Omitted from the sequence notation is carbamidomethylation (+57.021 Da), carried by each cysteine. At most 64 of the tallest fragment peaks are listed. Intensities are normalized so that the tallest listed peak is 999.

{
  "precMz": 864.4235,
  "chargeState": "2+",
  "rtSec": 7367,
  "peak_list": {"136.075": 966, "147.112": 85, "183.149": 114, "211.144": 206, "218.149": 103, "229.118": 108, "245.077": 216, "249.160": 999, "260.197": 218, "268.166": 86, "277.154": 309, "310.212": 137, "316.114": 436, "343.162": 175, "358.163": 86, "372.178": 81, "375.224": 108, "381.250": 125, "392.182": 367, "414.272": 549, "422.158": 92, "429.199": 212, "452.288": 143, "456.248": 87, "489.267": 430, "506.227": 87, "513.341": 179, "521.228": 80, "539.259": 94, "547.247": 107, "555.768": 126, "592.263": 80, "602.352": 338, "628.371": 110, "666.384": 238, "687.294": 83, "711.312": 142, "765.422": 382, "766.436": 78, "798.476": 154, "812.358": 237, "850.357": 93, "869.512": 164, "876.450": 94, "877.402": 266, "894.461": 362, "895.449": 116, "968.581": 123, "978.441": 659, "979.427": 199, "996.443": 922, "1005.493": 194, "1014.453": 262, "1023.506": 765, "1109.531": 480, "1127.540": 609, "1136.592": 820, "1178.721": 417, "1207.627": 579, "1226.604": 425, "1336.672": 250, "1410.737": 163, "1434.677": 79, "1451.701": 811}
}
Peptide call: YLDEALEEYINDLK, probability 0.99
Mods: none | Bond coverage: 12 of 13 | Source protein: Lipoteichoic acid synthase (ltaS, Q99VQ4) | Residues: 447-460 | Protein's organism: Staphylococcus aureus | Observed mass: 1726.832 Da | Residues the ladder does not order: Y1-L2
Ions assigned: {"136.08": "imm. Y", "147.11": "y1", "229.12": "internal-LD", "245.08": "internal-DE", "249.16": "a2", "260.20": "y2", "277.15": "b2", "316.11": "internal-DEA", "343.16": "internal-IND", "358.16": "internal-LDE", "372.18": "internal-LEE", "375.22": "y3", "392.18": "b3", "422.16": "internal-EEY", "429.20": "internal-LDEA", "456.25": "internal-INDL", "489.27": "y4", "506.23": "internal-YIND", "521.23": "b4", "592.26": "b5", "602.35": "y5", "765.42": "y6", "876.45": "y7-H2O", "894.46": "y7", "1005.49": "y8-H2O", "1023.51": "y8", "1136.59": "y9", "1207.63": "y10", "1336.67": "y11", "1434.68": "y12-NH3", "1451.70": "y12"}

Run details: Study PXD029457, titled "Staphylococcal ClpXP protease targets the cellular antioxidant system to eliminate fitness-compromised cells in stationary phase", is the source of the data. The sample was prepared from Staphylococcus aureus. For digestion, trypsin was used. MS instrument: Orbitrap Fusion Lumos.